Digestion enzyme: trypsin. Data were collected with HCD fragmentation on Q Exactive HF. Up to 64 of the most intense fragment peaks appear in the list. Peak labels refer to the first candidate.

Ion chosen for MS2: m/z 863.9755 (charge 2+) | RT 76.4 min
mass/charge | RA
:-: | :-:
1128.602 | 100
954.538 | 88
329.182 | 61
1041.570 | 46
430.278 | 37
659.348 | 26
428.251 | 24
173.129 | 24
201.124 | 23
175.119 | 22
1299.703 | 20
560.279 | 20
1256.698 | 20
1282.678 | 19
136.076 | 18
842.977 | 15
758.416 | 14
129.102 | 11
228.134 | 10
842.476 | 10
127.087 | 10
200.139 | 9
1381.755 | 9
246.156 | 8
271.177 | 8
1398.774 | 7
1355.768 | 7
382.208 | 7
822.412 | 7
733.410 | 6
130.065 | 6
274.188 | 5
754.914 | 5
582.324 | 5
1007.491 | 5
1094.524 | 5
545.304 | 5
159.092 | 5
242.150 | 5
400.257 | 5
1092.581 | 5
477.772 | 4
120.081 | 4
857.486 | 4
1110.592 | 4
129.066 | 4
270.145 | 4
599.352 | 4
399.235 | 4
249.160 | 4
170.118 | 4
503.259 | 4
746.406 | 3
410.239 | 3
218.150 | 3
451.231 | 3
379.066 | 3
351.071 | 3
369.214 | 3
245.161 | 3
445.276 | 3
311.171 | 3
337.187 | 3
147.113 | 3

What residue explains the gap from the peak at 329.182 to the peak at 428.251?
The interval measures 99.069 and matches valine (V), residue mass 99.068.

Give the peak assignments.
175.12 is y1; 274.19 is y2; 430.28 is y4; 545.30 is y5; 659.35 is y6; 758.42 is y7; 857.49 is y8; 954.54 is y9; 477.77 is y9++; 1041.57 is y10; 1128.60 is y11; 1299.70 is y12; 1398.77 is y13; 201.12 is b2; 329.18 is b3; 428.25 is b4; 599.35 is b5; 1110.59 is y11-H2O; 1282.68 is y12-NH3; 1381.76 is y13-NH3; 754.91 is y14-H2O++; 311.17 is b3-H2O; 410.24 is b4-H2O; 582.32 is b5-NH3; 173.13 is a2; 400.26 is a4; 200.14 is int(QV-CO); 228.13 is int(QV); 242.15 is int(LQ); 271.18 is int(VK(+43.01)); 399.24 is int(QVK(+43.01))

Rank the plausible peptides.
SLQVK(+43.01)SSPVVNDGVVR
ID confidence: 90%

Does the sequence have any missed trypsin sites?
No missed sites.

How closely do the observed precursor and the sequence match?
The theoretical value, m/z 863.9759, yields a relative error of -0.5 ppm.